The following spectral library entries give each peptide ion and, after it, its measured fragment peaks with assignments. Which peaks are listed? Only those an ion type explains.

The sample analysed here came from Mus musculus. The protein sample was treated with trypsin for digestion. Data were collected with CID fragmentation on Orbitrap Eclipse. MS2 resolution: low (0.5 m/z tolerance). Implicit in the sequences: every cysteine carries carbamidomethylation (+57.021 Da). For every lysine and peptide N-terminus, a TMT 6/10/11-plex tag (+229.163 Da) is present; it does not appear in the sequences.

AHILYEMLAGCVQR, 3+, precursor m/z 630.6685
mz=478.9 int=0.569 [b6^2+]
mz=544.5 int=0.811 [b7^2+]
mz=562.2 int=0.130 [y4]
mz=601.2 int=1.000 [b8^2+]
mz=664.6 int=0.166 [b4]
mz=690.3 int=0.275 [y6]
mz=744.9 int=0.096 [b11^2+]
Match probability: 0.99